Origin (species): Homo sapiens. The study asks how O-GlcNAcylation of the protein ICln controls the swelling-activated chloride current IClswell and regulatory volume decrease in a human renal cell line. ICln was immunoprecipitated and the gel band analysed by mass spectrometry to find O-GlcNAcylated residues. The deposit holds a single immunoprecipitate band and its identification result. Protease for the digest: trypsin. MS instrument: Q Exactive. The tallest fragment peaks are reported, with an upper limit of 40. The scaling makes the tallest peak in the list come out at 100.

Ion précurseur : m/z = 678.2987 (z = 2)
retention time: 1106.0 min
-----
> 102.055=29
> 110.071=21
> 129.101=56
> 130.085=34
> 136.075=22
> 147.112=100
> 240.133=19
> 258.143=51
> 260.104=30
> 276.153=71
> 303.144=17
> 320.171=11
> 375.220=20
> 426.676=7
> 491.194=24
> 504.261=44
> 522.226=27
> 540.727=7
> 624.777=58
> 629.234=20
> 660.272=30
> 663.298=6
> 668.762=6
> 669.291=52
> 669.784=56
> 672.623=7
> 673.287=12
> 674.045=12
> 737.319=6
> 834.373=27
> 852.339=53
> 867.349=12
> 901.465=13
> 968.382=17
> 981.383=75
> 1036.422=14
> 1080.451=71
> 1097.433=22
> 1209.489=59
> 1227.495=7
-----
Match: YRSDSQDEVEK
How sure: very strong, 99%
Elemental formula: C55H86N16O24; Calculated mass: 1354.6001 Da; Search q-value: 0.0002; Source protein: Mitochondrial fission regulator 1 (MTFR1, Q15390); Residues: 286-296; Residues whose order the peaks leave open: Y1-R2, S3-D4, S5-Q6
Labelled peaks:
-----
> 102.055=29 <immonium E>
> 110.071=21 <none>
> 129.101=56 <y1-H2O>
> 130.085=34 <y1-NH3>
> 136.075=22 <immonium Y>
> 147.112=100 <y1>
> 240.133=19 <none>
> 258.143=51 <y2-H2O>
> 260.104=30 <none>
> 276.153=71 <y2>
> 303.144=17 <b2-NH3>
> 320.171=11 <b2>
> 375.220=20 <y3>
> 426.676=7 <b7^2>
> 491.194=24 <b8^2>
> 504.261=44 <y4>
> 522.226=27 <b4>
> 540.727=7 <b9^2>
> 624.777=58 <none>
> 629.234=20 <none>
> 660.272=30 <none>
> 663.298=6 <none>
> 668.762=6 <none>
> 669.291=52 <prec-H2O^2>
> 669.784=56 <prec-NH3^2>
> 672.623=7 <none>
> 673.287=12 <none>
> 674.045=12 <none>
> 737.319=6 <b6>
> 834.373=27 <y7>
> 852.339=53 <b7>
> 867.349=12 <none>
> 901.465=13 <none>
> 968.382=17 <none>
> 981.383=75 <b8>
> 1036.422=14 <y9>
> 1080.451=71 <b9>
> 1097.433=22 <none>
> 1209.489=59 <b10>
> 1227.495=7 <none>
-----